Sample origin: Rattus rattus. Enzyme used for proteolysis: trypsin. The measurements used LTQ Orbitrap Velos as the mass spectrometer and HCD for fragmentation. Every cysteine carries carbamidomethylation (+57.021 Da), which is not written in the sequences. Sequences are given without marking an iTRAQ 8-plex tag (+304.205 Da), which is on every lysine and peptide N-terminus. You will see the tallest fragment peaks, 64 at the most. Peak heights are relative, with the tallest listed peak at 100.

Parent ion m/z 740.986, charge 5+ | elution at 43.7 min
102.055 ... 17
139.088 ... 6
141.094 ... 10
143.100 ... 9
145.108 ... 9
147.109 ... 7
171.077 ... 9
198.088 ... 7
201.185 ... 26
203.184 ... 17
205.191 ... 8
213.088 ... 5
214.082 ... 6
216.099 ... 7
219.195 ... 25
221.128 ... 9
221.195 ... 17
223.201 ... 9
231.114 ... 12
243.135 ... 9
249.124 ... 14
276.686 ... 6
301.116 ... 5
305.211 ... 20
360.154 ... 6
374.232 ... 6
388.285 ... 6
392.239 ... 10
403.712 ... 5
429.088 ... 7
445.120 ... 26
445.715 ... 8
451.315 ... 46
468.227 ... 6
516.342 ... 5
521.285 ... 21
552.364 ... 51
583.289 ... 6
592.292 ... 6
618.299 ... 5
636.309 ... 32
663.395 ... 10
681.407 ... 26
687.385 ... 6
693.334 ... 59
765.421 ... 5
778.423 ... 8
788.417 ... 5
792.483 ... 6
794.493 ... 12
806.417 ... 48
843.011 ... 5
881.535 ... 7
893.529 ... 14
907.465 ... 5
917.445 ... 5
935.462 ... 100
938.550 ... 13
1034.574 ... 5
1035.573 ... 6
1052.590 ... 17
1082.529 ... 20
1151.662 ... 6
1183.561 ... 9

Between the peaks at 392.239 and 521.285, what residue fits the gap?
Gap: 129.046 | Match: glutamate (E) | Residue mass: 129.043

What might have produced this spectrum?
SENGLEFTSSGSANTETTKVNGSLETK (confidence 90%)

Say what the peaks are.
{"imm. E": 102.055, "internal GSA-H2O": 198.088, "internal GSA": 216.099, "y2++": 276.686, "internal ENG": 301.116, "intact tag": 305.211, "b1": 392.239, "y1": 451.315, "b2": 521.285, "y2": 552.364, "b3-NH3": 618.299, "y3-H2O": 663.395, "y3": 681.407, "b5-NH3": 788.417, "y9++": 792.483, "y4": 794.493, "y10++": 843.011, "y5": 881.535, "y11++": 893.529, "b6-NH3": 917.445, "y6": 938.550, "y7-H2O": 1034.574, "y7-NH3": 1035.573, "y7": 1052.590, "y8": 1151.662}

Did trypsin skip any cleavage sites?
The enzyme failed to cut after K19, giving a count of 1.

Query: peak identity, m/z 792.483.
For m/z 792.483, the assignment is y9++: the last 9 residues (KVNGSLETK), charge 2+.

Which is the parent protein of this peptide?
Non-selective voltage-gated ion channel VDAC1 (Vdac1, Q9Z2L0, Rattus norvegicus), residues 35 to 61.

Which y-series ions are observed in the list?
y1, y2, y3, y4, y5, y6, y7, y8, y9, y10 and y11.